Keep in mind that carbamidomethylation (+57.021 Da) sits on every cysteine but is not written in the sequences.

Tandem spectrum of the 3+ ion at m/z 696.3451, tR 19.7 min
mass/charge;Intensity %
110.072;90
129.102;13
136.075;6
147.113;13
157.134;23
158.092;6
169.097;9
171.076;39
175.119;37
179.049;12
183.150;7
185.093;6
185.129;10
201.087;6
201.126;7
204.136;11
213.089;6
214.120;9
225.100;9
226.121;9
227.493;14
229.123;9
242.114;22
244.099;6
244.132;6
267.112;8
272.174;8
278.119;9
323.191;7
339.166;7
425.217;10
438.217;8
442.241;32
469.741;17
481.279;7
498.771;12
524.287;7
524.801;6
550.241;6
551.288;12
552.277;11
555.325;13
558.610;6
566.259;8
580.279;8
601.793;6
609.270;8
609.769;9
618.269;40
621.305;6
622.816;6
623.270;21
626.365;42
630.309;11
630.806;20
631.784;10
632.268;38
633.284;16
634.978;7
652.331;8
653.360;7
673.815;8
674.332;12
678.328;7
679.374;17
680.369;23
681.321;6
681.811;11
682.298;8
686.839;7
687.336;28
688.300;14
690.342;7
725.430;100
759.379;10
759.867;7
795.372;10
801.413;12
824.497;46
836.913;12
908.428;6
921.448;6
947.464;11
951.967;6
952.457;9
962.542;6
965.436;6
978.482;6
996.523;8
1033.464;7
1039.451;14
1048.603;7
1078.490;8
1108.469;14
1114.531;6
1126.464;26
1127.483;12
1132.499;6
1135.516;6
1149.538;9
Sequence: ALTEHQDEDSHVVALP[Oxidation]GPR
Chance of being right: 0.70
Measured neutral mass: 2086.013 Da
Fragment matches:
ion	m/z
immonium H	110.07
a2+	157.13
y1-NH3+	158.09
int. P[Oxidation]G	171.08
y1+	175.12
b2+	185.13
int. SH	225.10
int. EH	267.11
y2+	272.17
y4-NH3+	425.22
y4+	442.24
y9++	481.28
a5+	524.29
y10++	524.80
b5+	552.28
y5+	555.33
b11-H2O++	623.27
y6+	626.37
b11++	632.27
b12++	681.81
precursor-H2O+++	690.34
y7+	725.43
y14-H2O++	759.38
y14-NH3++	759.87
b7+	795.37
y8+	824.50
y15++	836.91
b17++	908.43
y17++	951.97
b9+	1039.45
y10+	1048.60
b10-H2O+	1108.47
b10+	1126.46

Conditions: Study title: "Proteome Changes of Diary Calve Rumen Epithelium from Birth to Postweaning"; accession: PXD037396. The sample comes from Bos taurus. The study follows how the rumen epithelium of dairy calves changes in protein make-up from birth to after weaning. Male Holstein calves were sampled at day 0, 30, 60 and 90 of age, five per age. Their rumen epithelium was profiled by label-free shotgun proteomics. Conditions of this sample: strain: Holstein; material: rumen epithelium. Protein digestion was performed with trypsin. Mass spectrometer: Q Exactive HF. Fragmentation method: HCD.